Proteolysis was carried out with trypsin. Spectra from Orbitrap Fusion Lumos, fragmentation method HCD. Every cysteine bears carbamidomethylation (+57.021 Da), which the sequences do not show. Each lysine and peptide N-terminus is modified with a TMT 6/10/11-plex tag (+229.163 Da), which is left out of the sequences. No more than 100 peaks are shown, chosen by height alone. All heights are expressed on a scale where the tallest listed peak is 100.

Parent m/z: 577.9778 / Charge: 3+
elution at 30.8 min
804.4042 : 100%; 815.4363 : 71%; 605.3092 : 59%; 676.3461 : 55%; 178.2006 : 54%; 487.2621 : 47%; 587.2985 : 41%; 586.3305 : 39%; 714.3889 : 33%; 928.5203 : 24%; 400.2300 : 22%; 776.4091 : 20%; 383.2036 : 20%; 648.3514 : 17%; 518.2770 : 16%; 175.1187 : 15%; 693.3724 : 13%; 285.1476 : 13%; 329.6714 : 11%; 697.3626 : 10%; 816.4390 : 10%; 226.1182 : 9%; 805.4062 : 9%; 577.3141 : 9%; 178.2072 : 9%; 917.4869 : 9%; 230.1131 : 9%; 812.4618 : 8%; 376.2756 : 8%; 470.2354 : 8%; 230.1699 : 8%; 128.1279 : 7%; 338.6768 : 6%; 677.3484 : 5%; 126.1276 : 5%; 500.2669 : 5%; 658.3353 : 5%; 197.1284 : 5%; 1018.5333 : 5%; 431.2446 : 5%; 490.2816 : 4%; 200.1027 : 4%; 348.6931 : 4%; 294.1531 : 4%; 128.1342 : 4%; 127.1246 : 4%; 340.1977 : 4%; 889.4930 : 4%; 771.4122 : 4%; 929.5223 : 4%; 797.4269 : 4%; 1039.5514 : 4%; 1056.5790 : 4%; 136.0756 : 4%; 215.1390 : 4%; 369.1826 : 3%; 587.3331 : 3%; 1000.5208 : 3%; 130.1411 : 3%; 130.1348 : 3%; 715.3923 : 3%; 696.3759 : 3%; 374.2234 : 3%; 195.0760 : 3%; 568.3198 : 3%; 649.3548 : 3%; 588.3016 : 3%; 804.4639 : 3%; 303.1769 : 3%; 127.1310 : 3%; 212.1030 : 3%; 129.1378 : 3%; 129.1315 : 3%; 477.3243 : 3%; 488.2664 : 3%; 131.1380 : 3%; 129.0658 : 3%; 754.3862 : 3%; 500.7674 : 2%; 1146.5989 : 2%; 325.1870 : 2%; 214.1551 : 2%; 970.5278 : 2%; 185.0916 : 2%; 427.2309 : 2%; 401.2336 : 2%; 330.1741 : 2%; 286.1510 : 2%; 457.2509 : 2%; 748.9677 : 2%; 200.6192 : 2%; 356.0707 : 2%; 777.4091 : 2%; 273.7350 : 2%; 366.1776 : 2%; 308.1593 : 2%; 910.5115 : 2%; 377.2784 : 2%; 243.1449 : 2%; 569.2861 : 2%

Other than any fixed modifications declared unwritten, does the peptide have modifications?
No, none.

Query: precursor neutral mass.
It comes to 1730.912 Da, via (m/z − 1.00728) × 3.

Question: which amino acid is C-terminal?
Arginine, i.e. R.

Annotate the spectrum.
* 126.1276 = reporter ion
* 127.1246 = reporter ion
* 127.1310 = reporter ion
* 128.1279 = reporter ion
* 128.1342 = reporter ion
* 129.1315 = reporter ion
* 129.1378 = reporter ion
* 130.1348 = reporter ion
* 130.1411 = reporter ion
* 131.1380 = reporter ion
* 175.1187 = y1
* 185.0916 = internal SP
* 197.1284 = internal IT-H2O
* 200.1027 = internal AQ
* 200.6192 = y3++
* 212.1030 = internal TQ-H2O
* 215.1390 = internal IT
* 226.1182 = internal PQ
* 230.1131 = internal TQ
* 230.1699 = cleaved tag
* 303.1769 = y2
* 348.6931 = y6-H2O++
* 374.2234 = b2
* 383.2036 = y3-NH3
* 400.2300 = y3
* 401.2336 = y3 isotope
* 431.2446 = b3
* 470.2354 = y4-NH3
* 487.2621 = y4
* 488.2664 = y4 isotope
* 490.2816 = a4
* 500.2669 = b4-H2O
* 518.2770 = b4
* 568.3198 = y5-H2O
* 577.3141 = a5
* 586.3305 = y5
* 587.2985 = b5-H2O
* 587.3331 = y5 isotope
* 588.3016 = b5-H2O isotope
* 605.3092 = b5
* 648.3514 = a6
* 649.3548 = a6 isotope
* 658.3353 = b6-H2O
* 676.3461 = b6
* 677.3484 = b6 isotope
* 696.3759 = y6-H2O
* 697.3626 = y6-NH3
* 714.3889 = y6
* 715.3923 = y6 isotope
* 776.4091 = a7
* 777.4091 = a7 isotope
* 797.4269 = y7-H2O
* 804.4042 = b7
* 805.4062 = b7 isotope
* 815.4363 = y7
* 816.4390 = y7 isotope
* 889.4930 = a8
* 910.5115 = y8-H2O
* 917.4869 = b8
* 928.5203 = y8
* 929.5223 = y8 isotope
* 1000.5208 = b9-H2O
* 1018.5333 = b9
* 1039.5514 = y9-NH3
* 1056.5790 = y9
* 1146.5989 = b10

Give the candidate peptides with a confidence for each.
- GSGSSAQITQVSPQR - very strong, 99%